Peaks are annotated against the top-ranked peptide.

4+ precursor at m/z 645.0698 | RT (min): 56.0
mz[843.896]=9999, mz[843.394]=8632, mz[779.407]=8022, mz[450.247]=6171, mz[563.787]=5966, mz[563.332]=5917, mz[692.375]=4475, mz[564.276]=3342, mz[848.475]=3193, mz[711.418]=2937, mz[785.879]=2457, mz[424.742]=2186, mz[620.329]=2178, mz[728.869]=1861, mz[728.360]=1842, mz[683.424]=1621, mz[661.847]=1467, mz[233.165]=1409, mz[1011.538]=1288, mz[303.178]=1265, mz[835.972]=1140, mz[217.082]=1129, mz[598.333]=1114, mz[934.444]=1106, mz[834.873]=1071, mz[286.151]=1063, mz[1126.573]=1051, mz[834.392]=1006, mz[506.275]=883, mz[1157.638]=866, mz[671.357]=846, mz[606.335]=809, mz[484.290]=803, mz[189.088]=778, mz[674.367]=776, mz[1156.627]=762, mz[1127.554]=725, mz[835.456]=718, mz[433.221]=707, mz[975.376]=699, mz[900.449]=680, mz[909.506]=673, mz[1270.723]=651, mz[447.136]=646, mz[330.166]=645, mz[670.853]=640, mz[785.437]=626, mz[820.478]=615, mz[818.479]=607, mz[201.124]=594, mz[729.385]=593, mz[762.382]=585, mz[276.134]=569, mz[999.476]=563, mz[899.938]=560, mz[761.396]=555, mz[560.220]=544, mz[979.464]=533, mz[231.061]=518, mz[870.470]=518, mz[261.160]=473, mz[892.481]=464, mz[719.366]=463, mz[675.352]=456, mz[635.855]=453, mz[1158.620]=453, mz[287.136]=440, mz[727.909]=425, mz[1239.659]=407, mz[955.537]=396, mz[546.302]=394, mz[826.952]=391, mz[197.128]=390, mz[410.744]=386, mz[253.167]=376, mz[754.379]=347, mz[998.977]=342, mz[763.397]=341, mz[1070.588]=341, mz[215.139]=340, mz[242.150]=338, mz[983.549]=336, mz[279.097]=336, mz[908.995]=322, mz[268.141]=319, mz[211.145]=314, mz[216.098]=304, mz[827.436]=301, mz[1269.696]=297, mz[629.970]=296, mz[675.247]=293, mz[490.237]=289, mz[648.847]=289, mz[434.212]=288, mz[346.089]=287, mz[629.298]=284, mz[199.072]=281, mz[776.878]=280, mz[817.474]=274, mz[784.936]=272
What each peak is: 303.178 (y2) | 450.247 (y3) | 563.332 (y4) | 692.375 (y5) | 779.407 (y6) | 484.290 (b4) | 598.333 (b5) | 711.418 (b6) | 848.475 (b7) | 424.742 (b7^2+) | 1011.538 (b8) | 506.275 (b8^2+) | 1126.573 (b9) | 563.787 (b9^2+) | 1239.659 (b10) | 620.329 (b10^2+) | 670.853 (b11^2+) | 728.360 (b12^2+) | 785.879 (b13^2+) | 843.394 (b14^2+) | 899.938 (b15^2+) | 629.298 (b16^3+) | 286.151 (y2-NH3) | 433.221 (y3-NH3) | 546.302 (y4-NH3) | 674.367 (y5-H2O) | 675.352 (y5-NH3) | 761.396 (y6-H2O) | 762.382 (y6-NH3) | 253.167 (b2-NH3) | 661.847 (b11-H2O^2+) | 719.366 (b12-H2O^2+) | 776.878 (b13-H2O^2+) | 834.392 (b14-H2O^2+) | 834.873 (b14-NH3^2+) | 934.444 (b16-H2O^2+) | 998.977 (b17-H2O^2+) | 683.424 (a6) | 820.478 (a7) | 983.549 (a8) | 189.088 (int. TD-CO) | 197.128 (int. LT-H2O) | 199.072 (int. TD-H2O) | 201.124 (int. LS) | 215.139 (int. LT) | 217.082 (int. TD) | 231.061 (int. DD) | 233.165 (int. LF-CO) | 261.160 (int. LF) | 276.134 (int. FQ) | 279.097 (int. YD) | 330.166 (int. DLT) | 346.089 (int. DDD) | 447.136 (int. TDDD) | 671.357 (b11^2+ isotope) | 728.869 (b12^2+ isotope) | 843.896 (b14^2+ isotope) | 999.476 (b17-H2O^2+ isotope)
Rank 1: IRVDNIHYDLTDDDLSELFQR (0.99)
Monoisotopic mass: 2576.2507 Da
Matched intensity: 81%
Bonds covered: 16 of 20
Protein: RRM domain-containing protein (FUG_LOCUS477309, A0A4U9ETH0)
Location: 89-109
Order taken from the database: I1-D4, Q20-R21

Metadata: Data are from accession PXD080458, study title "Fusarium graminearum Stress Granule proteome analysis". Organism of origin: Fusarium graminearum. Conditions of this sample: extract: stress granule-enriched fraction. Peptides were produced with trypsin as the protease. Analysis was carried out on Q Exactive.